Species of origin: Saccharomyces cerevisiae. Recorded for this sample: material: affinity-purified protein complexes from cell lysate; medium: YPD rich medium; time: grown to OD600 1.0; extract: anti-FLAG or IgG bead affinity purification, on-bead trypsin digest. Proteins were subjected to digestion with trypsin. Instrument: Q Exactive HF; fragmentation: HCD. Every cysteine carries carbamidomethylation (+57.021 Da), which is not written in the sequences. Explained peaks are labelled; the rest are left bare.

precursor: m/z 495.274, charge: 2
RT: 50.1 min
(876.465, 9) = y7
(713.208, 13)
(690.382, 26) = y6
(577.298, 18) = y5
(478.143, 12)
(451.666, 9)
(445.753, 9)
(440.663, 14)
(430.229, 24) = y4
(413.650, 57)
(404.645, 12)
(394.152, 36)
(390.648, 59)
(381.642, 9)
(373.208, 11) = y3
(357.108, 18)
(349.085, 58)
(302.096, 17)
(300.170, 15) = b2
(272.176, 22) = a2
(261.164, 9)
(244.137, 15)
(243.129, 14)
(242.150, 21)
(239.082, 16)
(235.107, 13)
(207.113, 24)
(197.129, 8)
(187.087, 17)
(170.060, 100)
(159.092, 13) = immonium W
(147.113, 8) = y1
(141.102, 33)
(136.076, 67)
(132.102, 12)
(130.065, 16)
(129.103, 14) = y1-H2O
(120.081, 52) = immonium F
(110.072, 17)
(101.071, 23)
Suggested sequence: LWLFGPEK - highly likely, 95%
Modifications: none
Molecular formula: C50H72N10O11
Calculated mass: 988.5382 Da
Explained intensity: 22%
Bond coverage: 6 of 7
From protein: Branched-chain-amino-acid aminotransferase, mitochondrial (BAT1, P38891)
Organism: Saccharomyces cerevisiae
Neutral mass: 988.533 Da
Peptide ends: one end was not made by the enzyme